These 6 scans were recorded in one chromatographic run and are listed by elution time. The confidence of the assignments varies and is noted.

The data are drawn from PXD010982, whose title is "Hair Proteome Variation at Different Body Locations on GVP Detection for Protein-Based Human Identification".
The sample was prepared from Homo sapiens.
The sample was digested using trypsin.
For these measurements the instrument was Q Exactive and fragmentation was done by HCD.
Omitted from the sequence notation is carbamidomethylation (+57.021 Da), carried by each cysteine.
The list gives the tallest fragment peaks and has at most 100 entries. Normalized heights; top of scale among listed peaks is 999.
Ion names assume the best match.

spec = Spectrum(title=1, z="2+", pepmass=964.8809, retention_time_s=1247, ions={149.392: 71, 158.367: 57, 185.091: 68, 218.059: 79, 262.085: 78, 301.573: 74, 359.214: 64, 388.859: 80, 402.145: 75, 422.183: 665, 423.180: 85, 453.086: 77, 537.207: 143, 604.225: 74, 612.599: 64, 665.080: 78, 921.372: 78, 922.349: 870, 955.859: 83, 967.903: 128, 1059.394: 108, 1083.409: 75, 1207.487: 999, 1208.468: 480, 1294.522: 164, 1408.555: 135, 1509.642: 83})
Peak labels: y10 (1207.487) | y7 (922.349) | y3 (422.183) | y11 (1294.522) | y4 (537.207) | y12 (1408.555) | b2 (218.059) | CT internal (262.085) | b4-H2O (402.145) | SP internal (185.091)
Likeliest peptide: GCTTTNSPSTPCQN(+0.98)CSR (90%)
Elemental formula: C71H117N25O32S3
Explained intensity: 65%
Bonds covered: 7 of 16
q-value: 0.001
Precursor neutral mass: 1927.747 Da

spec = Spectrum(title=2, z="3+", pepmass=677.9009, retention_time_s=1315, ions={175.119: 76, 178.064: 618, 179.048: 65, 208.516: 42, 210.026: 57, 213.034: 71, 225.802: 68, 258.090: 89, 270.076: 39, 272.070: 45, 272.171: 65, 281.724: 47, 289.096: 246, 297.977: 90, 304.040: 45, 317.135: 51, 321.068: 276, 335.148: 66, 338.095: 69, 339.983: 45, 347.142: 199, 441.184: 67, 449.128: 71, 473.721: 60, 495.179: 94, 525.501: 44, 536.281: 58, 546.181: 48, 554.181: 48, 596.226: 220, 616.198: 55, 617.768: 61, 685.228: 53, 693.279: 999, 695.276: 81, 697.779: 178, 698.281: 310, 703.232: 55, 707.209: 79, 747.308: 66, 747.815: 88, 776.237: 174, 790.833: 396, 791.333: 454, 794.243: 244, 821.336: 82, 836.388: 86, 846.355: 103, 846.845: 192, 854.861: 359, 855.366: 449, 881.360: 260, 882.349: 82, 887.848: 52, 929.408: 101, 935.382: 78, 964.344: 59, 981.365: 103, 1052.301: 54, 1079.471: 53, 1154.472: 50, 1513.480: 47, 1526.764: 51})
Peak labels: y5 (693.279) | y4 (596.226) | y5(2+) (347.142) | y7 (981.365) | y3 (495.179) | y6 (821.336) | y1 (175.119) | CCQ internal (449.128) | y2 (335.148) | y7-NH3 (964.344) | y2-H2O (317.135) | b4 (546.181)
Likeliest peptide: M(+15.99)THCCSPCCQPTCCR as its M+1 isotope (95%)
Elemental formula: C73H119N27O27S7
Explained intensity: 24%
Bonds covered: 8 of 14
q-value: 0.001
Precursor neutral mass: 2030.681 Da (M+1 peak)

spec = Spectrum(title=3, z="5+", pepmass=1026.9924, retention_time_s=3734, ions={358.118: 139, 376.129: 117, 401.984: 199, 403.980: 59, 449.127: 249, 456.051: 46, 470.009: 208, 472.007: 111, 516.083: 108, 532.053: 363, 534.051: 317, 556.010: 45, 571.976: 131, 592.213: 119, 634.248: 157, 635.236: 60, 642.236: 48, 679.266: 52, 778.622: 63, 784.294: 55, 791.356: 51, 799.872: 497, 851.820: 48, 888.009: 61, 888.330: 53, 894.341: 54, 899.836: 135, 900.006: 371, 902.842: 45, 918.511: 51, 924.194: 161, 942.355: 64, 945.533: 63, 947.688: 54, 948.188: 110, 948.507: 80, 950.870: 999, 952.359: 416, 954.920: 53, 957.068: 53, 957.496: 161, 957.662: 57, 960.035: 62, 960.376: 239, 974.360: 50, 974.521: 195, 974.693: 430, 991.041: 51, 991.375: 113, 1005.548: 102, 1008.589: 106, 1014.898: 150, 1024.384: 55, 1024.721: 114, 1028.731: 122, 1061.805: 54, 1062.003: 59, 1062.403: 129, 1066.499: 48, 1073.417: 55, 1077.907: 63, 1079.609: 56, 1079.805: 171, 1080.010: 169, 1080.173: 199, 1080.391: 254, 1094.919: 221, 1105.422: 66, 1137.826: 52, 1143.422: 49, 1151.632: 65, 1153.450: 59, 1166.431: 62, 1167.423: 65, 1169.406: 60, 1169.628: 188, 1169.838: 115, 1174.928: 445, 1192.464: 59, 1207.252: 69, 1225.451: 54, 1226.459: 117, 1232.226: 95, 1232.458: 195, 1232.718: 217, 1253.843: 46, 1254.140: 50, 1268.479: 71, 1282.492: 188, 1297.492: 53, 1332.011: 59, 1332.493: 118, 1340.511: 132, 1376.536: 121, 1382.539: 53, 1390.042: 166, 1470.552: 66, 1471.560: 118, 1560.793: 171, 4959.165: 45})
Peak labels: y15(2+) (950.870) | QCC internal (449.127) | b15(2+) (960.376) | y17(2+) (1094.919) | b10 (1282.492) | b22(2+) (1390.042) | y15(3+) (634.248) | y16(2+) (1014.898) | CQS-H2O internal (358.118) | b21(2+) (1340.511) | b9(2+) (592.213) | b23(2+) (1471.560) | y10 (1226.459) | CQS internal (376.129) | y15-NH3(2+) (942.355) | b21-NH3(2+) (1332.011) | y8-H2O (1024.384) | b5 (679.266) | y13(2+) (851.820)
Likeliest peptide: TTCCRPSCCVSSCFRPQCCQSVYCQPTCCRPSCGQTTCCR as its M+1 isotope (75%); else TTCCRPSCCVSSCFRPQ(+0.98)CCQSVYCQPTCCRPSCGQTTCCR (10%)
The 1 Da shift has two readings: isotope or deamidation.
Precursor neutral mass: 5129.926 Da (M+1 peak)

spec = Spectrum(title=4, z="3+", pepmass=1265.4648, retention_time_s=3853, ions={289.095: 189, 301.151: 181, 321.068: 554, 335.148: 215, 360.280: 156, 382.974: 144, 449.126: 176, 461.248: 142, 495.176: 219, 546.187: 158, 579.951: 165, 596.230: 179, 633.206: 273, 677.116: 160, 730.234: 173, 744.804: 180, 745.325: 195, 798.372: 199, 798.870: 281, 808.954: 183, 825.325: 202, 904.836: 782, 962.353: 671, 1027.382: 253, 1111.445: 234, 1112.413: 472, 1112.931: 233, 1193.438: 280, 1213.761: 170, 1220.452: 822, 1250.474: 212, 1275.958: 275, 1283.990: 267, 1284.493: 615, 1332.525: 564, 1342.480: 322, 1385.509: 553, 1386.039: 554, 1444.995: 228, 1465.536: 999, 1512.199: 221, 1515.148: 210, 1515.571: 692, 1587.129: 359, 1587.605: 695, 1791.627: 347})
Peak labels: y23(2+) (1465.536) | y19(2+) (1220.452) | y13(2+) (904.836) | y14(2+) (962.353) | y20(2+) (1284.493) | y10 (1332.525) | CC internal (321.068) | y22(2+) (1385.509) | y13-NH3 (1791.627) | y20-NH3(2+) (1275.958) | y3 (495.176) | y2 (335.148) | y6 (825.325) | CQ internal (289.095) | b3 (301.151) | y11(2+) (744.804) | y4 (596.230)
Likeliest peptide: VNSCCGSVCSDQGCGLEN(+0.98)CCRPSYCQTTCCR as its M+1 isotope (90%)
Elemental formula: C140H225N49O57S9
Explained intensity: 49%
Bonds covered: 13 of 30
Precursor neutral mass: 3793.373 Da (M+1 peak)

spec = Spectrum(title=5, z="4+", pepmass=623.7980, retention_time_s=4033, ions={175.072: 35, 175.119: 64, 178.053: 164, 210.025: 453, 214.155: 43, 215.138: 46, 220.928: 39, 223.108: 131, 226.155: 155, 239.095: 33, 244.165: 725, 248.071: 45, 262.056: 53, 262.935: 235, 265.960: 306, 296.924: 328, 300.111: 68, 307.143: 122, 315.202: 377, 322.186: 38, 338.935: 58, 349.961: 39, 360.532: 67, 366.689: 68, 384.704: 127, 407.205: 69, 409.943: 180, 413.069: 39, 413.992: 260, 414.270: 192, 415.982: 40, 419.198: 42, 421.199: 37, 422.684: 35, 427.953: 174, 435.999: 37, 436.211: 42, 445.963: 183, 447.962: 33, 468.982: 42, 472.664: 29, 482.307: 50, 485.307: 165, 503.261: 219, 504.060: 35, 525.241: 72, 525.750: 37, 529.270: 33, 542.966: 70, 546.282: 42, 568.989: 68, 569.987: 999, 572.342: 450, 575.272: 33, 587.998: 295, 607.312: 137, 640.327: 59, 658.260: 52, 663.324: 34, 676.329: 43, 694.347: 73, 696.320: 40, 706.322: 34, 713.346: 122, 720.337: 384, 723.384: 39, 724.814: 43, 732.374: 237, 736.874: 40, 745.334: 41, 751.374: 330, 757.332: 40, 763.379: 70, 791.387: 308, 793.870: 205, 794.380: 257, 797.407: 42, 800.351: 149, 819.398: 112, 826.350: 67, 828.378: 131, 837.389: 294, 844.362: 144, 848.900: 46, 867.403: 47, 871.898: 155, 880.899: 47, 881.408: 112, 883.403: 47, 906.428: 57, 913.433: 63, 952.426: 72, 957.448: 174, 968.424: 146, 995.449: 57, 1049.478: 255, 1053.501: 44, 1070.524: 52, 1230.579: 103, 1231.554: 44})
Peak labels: y2 (244.165) | y6 (572.342) | b13(2+) (720.337) | y3 (315.202) | b7 (751.374) | y15(2+) (791.387) | b15(2+) (837.389) | b10-H2O (1049.478) | y7 (732.374) | b4-NH3 (503.261) | b14(2+) (793.870) | y4 (414.270) | y5 (485.307) | b16-H2O(2+) (871.898) | y2-H2O (226.155) | b9 (968.424) | b5 (607.312) | a2 (223.108) | b15-H2O(2+) (828.378) | y13(2+) (713.346) | y8 (819.398) | b6 (694.347) | b10-H2O(2+) (525.241) | b3 (407.205) | y7(2+) (366.689) | y9 (906.428) | b16(2+) (880.899) | SC internal (248.071) | y10 (1053.501) | SS internal (175.072)
Likeliest peptide: SYRISSGCGVTRN(+0.98)FSSCSAVAPK (90%)
Elemental formula: C103H166N32O36S2
Explained intensity: 45%
Bonds covered: 16 of 22
Precursor neutral mass: 2491.163 Da

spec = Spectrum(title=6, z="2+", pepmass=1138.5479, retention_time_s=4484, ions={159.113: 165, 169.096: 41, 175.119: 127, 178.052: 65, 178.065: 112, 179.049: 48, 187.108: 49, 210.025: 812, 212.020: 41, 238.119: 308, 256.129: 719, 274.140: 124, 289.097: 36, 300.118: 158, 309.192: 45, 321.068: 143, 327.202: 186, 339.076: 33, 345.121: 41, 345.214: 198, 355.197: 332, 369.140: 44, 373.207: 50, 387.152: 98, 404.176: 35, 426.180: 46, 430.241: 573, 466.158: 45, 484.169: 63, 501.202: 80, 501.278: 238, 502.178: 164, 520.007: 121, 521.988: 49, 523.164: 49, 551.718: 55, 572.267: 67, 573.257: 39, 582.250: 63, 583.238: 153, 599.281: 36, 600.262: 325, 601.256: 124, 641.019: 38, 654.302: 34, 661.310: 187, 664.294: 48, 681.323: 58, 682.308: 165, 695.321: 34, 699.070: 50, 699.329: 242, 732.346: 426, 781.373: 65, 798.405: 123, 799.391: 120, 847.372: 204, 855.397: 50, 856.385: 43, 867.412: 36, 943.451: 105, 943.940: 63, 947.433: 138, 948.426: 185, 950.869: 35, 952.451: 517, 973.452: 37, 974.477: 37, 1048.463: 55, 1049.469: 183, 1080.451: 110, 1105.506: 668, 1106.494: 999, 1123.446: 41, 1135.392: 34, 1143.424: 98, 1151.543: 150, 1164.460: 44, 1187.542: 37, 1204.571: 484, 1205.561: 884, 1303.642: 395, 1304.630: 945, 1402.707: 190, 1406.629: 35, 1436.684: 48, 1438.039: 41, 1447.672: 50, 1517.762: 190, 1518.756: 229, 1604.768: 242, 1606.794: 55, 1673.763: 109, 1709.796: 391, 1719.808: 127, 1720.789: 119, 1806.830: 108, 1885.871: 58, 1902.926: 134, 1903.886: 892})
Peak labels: y11 (1106.494) | y13 (1304.630) | y19 (1903.886) | y12 (1205.561) | b3-H2O (256.129) | y4 (430.241) | y19(2+) (952.451) | y7 (732.346) | b4-H2O (355.197) | PSN(+0.98)SNV internal (600.262) | y16 (1604.768) | y5 (501.278) | y8 (847.372) | a4 (345.214) | y6 (661.310) | y9 (948.426) | y10 (1049.469) | a2 (159.113) | PSN(+0.98) internal (300.118) | y1 (175.119) | y17 (1719.808) | b3 (274.140) | y18 (1806.830) | y19-H2O(2+) (943.451) | PSN(+0.98)S internal (387.152) | y19-NH3(2+) (943.940) | y19-H2O (1885.871) | b4 (373.207) | b2 (187.108) | b2-H2O (169.096) | y12-H2O (1187.542) | b7-H2O (654.302)
Likeliest peptide: VSSVPSN(+0.98)SNVVVGTTN(+0.98)ACAPSAR (95%)
Elemental formula: C92H154N28O37S
Explained intensity: 54%
Bonds covered: 17 of 22
Precursor neutral mass: 2275.081 Da